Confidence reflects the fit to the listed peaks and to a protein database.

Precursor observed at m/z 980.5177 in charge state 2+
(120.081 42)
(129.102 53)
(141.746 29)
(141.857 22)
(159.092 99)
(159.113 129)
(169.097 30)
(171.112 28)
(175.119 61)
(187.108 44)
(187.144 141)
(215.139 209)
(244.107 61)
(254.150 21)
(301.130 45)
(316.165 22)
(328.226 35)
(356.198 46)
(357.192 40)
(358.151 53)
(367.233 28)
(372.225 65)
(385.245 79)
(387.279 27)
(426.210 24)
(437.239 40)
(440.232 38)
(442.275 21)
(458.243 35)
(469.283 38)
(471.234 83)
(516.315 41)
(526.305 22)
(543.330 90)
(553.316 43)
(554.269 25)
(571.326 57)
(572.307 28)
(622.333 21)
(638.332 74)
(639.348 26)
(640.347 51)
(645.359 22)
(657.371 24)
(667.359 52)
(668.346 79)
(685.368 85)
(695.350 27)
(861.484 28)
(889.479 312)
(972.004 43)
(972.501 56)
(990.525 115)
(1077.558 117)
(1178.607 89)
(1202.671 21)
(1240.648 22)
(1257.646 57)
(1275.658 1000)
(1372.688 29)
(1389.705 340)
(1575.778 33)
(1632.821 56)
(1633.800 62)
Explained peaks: 175.12 y1 +R, 516.32 y4 +ELV, 645.36 y5 +E, 889.48 y7 +PF, 990.53 y8 +T, 1077.56 y9 +S, 1178.61 y10 +T, 1275.66 y11 +P, 638.33 y11++, 1389.71 y12 +N, 695.35 y12++, 1575.78 y13 +W, 1632.82 y14 +G, 215.14 b2 +TL, 328.23 b3 +L, 385.25 b4 +G, 571.33 b5 +W, 685.37 b6 +N, 1257.65 y11-H2O, 1372.69 y12-NH3, 367.23 b4-H2O, 553.32 b5-H2O, 667.36 b6-H2O, 668.35 b6-NH3, 187.14 a2, 543.33 a5, 657.37 a6, 972.00 prec-NH3++, 171.11 internal LG, 244.11 internal GW, 301.13 internal WN, 357.19 internal LGW, 358.15 internal GWN, 471.23 internal LGWN, 120.08 immonium F, 159.09 immonium W, 972.50 prec-NH3++ 13C
Matches:
1) TLLGWNPTSTPFEELVR | confident, 99%
Calculated monoisotopic mass: 1959.0102 Da
Precursor mass error: +5.4 ppm
Matched intensity: 80%
Measured neutral mass: 1959.021 Da

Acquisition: The sample comes from Akkermansia muciniphila ATCC BAA-835. Experimental condition: strain: MucT (ATCC BAA-835); material: cells; medium: basal medium; treatment: vehicle control; time: 12 h. Digestion was done with trypsin. MS/MS on Orbitrap Exploris 480, fragmentation by HCD.